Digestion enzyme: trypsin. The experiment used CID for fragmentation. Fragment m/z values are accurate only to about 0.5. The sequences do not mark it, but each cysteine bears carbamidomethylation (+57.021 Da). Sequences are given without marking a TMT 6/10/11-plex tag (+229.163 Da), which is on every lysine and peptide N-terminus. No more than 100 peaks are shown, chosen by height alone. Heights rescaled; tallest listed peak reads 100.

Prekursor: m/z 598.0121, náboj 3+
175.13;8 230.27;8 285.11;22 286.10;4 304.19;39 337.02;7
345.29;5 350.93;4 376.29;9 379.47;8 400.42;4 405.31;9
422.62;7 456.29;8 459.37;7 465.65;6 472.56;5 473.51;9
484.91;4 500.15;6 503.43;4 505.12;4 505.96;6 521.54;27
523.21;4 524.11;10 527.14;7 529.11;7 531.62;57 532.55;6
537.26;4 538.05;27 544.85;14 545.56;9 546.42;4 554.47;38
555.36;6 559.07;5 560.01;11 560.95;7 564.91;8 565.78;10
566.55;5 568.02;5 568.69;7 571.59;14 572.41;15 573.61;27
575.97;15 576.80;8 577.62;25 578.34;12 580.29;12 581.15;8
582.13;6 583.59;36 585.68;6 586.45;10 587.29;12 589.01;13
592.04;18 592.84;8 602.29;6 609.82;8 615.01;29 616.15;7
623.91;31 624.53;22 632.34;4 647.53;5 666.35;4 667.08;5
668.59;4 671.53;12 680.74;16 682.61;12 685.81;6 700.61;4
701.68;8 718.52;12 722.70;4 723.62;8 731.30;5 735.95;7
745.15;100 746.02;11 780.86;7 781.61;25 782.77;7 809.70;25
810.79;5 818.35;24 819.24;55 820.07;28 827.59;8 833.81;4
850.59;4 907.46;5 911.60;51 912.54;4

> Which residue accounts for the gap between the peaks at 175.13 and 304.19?
gap=129.06; residue=glutamate (E); residue mass=129.04

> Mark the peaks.
y1 +R 175.13
y2 +E 304.19
y6 718.52
b1 +K 587.29
b2 +L 700.61
b5²⁺ +GST 473.51
b7²⁺ +EA 573.61
b8²⁺ +T 623.91
b9²⁺ +I 680.74
b10²⁺ +E 745.15
b11²⁺ +E 809.70
b8-H2O²⁺ 615.01
b9-H2O²⁺ 671.53
b6²⁺ or y10-H2O²⁺ 538.05
prec-H2O³⁺ 592.04

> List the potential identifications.
KLGSTEATIEER
Probability correct: 99%
Close rivals: nothing close